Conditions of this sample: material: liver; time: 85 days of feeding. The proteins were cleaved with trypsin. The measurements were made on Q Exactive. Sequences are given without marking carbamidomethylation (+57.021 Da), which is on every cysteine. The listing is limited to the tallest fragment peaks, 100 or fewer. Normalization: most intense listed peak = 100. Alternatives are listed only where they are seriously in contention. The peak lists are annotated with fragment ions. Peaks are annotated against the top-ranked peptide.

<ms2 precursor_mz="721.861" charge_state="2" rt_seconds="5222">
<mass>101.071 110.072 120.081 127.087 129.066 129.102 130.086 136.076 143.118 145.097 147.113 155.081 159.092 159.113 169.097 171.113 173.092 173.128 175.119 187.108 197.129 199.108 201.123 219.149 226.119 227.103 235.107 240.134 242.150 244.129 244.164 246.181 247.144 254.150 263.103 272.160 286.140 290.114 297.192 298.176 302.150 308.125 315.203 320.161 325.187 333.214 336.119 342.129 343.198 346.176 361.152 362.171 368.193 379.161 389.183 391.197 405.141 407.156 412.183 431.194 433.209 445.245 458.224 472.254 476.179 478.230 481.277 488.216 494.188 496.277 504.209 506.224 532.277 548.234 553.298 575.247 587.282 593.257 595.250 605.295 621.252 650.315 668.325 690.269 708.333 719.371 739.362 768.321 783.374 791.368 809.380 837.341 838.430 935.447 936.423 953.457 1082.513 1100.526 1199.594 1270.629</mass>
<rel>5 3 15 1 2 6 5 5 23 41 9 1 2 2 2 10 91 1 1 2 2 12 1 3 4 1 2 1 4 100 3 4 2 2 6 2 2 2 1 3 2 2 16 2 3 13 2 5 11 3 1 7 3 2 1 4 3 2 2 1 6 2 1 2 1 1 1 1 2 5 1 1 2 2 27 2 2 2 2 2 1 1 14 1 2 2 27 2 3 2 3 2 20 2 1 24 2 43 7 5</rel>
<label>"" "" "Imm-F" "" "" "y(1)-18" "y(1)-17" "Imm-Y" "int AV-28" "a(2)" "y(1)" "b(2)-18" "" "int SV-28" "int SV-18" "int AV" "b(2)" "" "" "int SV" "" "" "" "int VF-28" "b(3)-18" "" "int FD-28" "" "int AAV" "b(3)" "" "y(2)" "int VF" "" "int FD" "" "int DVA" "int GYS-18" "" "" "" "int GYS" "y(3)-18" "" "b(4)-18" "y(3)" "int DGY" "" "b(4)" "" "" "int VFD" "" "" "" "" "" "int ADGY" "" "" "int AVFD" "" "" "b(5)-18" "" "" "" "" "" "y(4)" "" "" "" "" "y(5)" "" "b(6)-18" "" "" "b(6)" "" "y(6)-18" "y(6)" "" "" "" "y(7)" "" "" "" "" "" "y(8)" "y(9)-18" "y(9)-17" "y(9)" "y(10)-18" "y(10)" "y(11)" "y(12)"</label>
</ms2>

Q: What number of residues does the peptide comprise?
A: Number of residues: 14.

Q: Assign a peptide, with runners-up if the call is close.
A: {"TAAVFDVADGYSVK": "confident"}

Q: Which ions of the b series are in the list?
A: b2, b3, b4 and b6.

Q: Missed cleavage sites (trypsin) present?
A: None.